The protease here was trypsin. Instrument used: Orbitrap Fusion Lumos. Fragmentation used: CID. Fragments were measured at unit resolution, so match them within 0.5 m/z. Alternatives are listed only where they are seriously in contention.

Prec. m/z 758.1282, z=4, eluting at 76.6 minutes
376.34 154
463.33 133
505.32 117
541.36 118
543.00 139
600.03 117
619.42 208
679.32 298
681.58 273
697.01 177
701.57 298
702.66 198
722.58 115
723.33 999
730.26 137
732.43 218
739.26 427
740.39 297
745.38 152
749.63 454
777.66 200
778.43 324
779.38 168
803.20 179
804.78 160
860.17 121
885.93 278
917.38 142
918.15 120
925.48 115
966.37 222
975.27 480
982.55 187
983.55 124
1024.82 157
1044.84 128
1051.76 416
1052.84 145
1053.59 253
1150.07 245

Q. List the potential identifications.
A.
  HQDQAVVFGVDDNQDYNRPVINEK(+229.16) (almost certain)

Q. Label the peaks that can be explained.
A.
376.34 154 y1
463.33 133 b8++
505.32 117 y2
541.36 118 b10++
543.00 139 y7++
600.03 117 y8++
619.42 208 y3
679.32 298 b6
681.58 273 y9++
697.01 177 n/a
701.57 298 n/a
702.66 198 n/a
722.58 115 n/a
723.33 999 n/a
730.26 137 n/a
732.43 218 y4
739.26 427 y10++
740.39 297 n/a
745.38 152 n/a
749.63 454 n/a
777.66 200 b14++
778.43 324 b7
779.38 168 b7 13C
803.20 179 y11++
804.78 160 b21+++
860.17 121 y12++
885.93 278 n/a
917.38 142 y13++
918.15 120 n/a
925.48 115 b8
966.37 222 n/a
975.27 480 y14++
982.55 187 b9
983.55 124 b9 13C
1024.82 157 y15++
1044.84 128 n/a
1051.76 416 b18++
1052.84 145 n/a
1053.59 253 n/a
1150.07 245 n/a

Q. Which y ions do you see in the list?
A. y1, y2, y3, y4, y7, y8, y9, y10, y11, y12, y13, y14 and y15.